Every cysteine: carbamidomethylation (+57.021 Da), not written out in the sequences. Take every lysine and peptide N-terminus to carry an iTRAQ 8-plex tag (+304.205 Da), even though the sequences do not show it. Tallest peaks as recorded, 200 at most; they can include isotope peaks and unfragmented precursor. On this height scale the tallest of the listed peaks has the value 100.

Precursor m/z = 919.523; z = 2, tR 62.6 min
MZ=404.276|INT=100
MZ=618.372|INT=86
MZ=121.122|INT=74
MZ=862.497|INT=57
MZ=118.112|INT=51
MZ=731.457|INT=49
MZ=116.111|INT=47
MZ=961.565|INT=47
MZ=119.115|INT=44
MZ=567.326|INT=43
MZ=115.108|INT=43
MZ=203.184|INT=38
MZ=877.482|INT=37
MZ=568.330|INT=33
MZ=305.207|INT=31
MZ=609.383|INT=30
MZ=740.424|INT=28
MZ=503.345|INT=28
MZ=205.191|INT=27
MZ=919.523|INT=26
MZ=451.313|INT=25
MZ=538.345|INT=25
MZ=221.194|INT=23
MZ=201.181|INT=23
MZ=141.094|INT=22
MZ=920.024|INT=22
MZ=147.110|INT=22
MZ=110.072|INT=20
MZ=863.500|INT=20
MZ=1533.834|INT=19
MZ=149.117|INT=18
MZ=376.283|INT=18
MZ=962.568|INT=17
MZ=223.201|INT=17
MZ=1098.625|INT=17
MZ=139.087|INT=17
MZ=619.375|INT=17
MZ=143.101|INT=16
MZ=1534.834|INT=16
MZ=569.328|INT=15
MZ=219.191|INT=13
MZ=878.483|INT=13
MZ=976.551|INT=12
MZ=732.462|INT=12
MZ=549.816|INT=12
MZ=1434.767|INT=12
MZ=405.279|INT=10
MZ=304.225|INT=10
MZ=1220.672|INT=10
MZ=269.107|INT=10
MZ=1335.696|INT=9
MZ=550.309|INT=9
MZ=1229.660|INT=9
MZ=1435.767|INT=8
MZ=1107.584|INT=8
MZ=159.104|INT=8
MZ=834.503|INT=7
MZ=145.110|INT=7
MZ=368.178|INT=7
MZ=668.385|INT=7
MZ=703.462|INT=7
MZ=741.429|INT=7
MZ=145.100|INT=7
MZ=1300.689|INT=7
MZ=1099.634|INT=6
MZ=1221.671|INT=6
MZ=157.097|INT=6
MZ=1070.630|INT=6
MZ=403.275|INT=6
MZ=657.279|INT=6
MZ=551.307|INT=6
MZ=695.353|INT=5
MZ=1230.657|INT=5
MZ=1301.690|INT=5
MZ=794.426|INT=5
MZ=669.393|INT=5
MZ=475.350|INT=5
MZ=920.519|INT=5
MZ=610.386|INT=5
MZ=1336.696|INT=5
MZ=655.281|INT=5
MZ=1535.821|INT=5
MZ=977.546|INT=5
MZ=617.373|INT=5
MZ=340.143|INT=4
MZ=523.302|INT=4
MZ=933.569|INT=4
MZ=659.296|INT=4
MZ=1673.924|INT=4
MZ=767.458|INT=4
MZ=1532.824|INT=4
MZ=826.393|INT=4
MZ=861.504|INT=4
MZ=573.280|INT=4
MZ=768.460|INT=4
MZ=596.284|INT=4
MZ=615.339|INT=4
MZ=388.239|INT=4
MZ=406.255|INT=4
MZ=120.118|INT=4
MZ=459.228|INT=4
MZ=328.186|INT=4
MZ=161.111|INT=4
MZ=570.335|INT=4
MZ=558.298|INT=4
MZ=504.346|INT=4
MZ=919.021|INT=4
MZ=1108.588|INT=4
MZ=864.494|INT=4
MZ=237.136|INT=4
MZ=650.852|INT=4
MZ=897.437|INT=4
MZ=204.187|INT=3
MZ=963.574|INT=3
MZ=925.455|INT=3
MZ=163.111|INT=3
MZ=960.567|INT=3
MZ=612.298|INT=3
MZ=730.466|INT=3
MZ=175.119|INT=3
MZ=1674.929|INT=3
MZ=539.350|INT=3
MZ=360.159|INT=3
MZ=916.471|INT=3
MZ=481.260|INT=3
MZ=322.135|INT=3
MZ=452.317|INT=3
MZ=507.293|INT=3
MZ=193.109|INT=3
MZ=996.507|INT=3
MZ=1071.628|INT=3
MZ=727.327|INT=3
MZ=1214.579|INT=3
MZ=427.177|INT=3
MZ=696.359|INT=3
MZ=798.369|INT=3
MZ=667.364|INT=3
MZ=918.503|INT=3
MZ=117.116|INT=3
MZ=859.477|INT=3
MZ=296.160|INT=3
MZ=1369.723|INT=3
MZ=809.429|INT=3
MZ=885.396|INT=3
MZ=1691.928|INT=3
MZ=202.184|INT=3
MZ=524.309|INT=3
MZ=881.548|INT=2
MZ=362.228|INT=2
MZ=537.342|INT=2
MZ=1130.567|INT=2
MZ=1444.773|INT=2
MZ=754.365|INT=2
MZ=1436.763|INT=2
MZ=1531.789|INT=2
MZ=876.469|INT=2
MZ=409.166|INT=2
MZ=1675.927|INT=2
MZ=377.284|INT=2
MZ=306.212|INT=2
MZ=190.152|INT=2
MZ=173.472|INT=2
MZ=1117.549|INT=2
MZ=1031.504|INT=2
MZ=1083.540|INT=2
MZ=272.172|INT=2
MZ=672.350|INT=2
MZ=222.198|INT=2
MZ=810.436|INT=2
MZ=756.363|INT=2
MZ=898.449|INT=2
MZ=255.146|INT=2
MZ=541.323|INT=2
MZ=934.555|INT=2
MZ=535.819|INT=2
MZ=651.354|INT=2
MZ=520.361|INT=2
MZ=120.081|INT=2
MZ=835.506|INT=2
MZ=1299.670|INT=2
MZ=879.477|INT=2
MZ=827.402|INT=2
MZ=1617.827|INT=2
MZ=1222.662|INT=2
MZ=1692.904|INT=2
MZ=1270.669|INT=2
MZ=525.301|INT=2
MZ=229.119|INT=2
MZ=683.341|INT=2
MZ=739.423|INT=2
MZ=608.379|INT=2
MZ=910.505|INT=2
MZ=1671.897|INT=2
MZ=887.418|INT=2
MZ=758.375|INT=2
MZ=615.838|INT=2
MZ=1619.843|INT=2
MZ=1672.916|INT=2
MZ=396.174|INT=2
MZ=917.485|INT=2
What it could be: {"VVDLMVHMASK": "confident"}
Modified residues: only the fixed ones | Theoretical neutral mass: 1837.0415 Da | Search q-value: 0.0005 | Measured neutral mass: 1837.031 Da | Stretches of unproven order: none
Matched peaks:
110.072	Imm-H
115.108	reporter ion
116.111	reporter ion
117.116	reporter ion
118.112	reporter ion
119.115	reporter ion
120.118	reporter ion
121.122	reporter ion
229.119	internal-DL
269.107	internal-HM
328.186	internal-VDL
340.143	internal-HMA
360.159	internal-DLM
376.283	a1+
377.284	a1+ iso1
404.276	b1+
405.279	b1+ iso1
451.313	y1+
452.317	y1+ iso1
459.228	internal-VDLM
475.350	a2+
481.260	internal-LMVH
503.345	b2+
504.346	b2+ iso1
538.345	y2+
539.350	y2+ iso1
549.816	b7++
609.383	y3+
610.386	y3+ iso1
615.339	b8++
615.838	b8++ iso1
618.372	b3+
619.375	b3+ iso1
650.852	b9++
651.354	b9++ iso1
703.462	a4+
731.457	b4+
732.462	b4+ iso1
740.424	y4+
741.429	y4+ iso1
834.503	a5+
835.506	a5+ iso1
859.477	y5-H2O+
862.497	b5+
863.500	b5+ iso1
877.482	y5+
878.483	y5+ iso1
919.523	p++
920.024	p++ iso1
920.519	p++ iso2
933.569	a6+
961.565	b6+
962.568	b6+ iso1
963.574	b6+ iso2
976.551	y6+
1070.630	a7+
1071.628	a7+ iso1
1098.625	b7+
1099.634	b7+ iso1
1107.584	y7+
1108.588	y7+ iso1
1220.672	y8+
1221.671	y8+ iso1
1229.660	b8+
1230.657	b8+ iso1
1300.689	b9+
1301.690	b9+ iso1
1335.696	y9+
1336.696	y9+ iso1
1369.723	b10-H2O+
1434.767	y10+
1435.767	y10+ iso1
1436.763	y10+ iso2

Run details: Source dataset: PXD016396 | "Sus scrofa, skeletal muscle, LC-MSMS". Species of origin: Sus scrofa domesticus. Sample details: run type: fraction series; strain: Duroc x Landrace x Large White crossbred; material: longissimus dorsi skeletal muscle; multiplexed diets: control (1.31% lysine), lysine deficiency (0.83% lysine), lysine rescue, pooled reference; fraction: 10. Digestion enzyme: trypsin. The spectra come from Orbitrap Fusion, and fragmentation was by HCD.